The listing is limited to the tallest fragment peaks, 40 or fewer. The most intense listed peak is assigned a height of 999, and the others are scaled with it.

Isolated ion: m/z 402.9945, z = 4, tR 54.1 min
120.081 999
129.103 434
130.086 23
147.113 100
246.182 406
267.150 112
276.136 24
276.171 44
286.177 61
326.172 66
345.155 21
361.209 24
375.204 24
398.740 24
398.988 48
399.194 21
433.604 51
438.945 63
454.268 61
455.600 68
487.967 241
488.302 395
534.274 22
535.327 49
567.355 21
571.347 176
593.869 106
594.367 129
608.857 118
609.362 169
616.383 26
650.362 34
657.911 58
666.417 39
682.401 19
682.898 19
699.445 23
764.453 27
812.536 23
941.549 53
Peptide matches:
1) FFKFQVLKPLDVK: confident
Modifications: none; Theoretical neutral mass: 1607.9439 Da; Precursor mass error: +3.1 ppm; Matched intensity: 83%; Protein's organism: Homo sapiens; Observed mass: 1607.949 Da
Assigned peaks:
120.081 999 F immonium
129.103 434 y1-H2O
130.086 23 y1-NH3
147.113 100 y1
246.182 406 y2
267.150 112 a2
276.136 24 internal-FQ
276.171 44 internal-FK
286.177 61 y5 2+
326.172 66 internal-PLD
345.155 21 ?
361.209 24 y3
375.204 24 internal-FQV
398.740 24 parent-NH3 4+
398.988 48 ?
399.194 21 ?
433.604 51 ?
438.945 63 y11 3+
454.268 61 internal-KPLD
455.600 68 ?
487.967 241 y12 3+
488.302 395 y12 3+ 13C
534.274 22 ?
535.327 49 ?
567.355 21 ?
571.347 176 y5
593.869 106 y10 2+
594.367 129 y10 2+ 13C
608.857 118 ?
609.362 169 ?
616.383 26 ?
650.362 34 ?
657.911 58 y11 2+
666.417 39 ?
682.401 19 b11 2+
682.898 19 b11 2+ 13C
699.445 23 y6
764.453 27 ?
812.536 23 y7
941.549 53 ?

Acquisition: Sample organism: Homo sapiens. Proteins were cut into peptides with trypsin. Fragment ions were generated by HCD.